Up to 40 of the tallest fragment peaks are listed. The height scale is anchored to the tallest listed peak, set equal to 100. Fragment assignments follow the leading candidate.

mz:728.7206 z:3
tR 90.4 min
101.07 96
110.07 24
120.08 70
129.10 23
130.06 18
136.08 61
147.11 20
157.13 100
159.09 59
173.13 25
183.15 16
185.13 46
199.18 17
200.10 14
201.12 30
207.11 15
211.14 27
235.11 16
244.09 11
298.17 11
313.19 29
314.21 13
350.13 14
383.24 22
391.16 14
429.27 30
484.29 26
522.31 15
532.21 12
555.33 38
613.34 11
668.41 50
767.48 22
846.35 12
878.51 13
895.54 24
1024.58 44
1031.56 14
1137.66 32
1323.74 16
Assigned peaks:
y1: 147.11
y3: 383.24
y4: 484.29
y5: 555.33
y6: 668.41
y7: 767.48
y8: 895.54
y9: 1024.58
y10: 1137.66
y11: 1323.74
b2: 185.13
b3: 313.19
y1-H2O: 129.10
y8-NH3: 878.51
a2: 157.13
int. QA: 200.10
int. SF-CO: 207.11
int. SF: 235.11
int. DQ: 244.09
int. SFD: 350.13
int. FDQ: 391.16
Q immonium: 101.07
H immonium: 110.07
F immonium: 120.08
W immonium: 159.09
Top candidate: ALQASFDQWLEQVLATHVK (confident)
Mods: none
Molecular formula: C100H154N26O29
Precursor mass error: +1.1 ppm
Matched intensity: 73%
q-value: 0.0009
Taxon: Drosophila melanogaster
Termini: one end was not made by the enzyme
Order not fixed by the main ion series: A1-L2, A4-Q8, H17-V18

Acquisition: The sample material stems from Drosophila melanogaster. Digestion of the proteins employed trypsin. These are HCD spectra acquired on Q Exactive.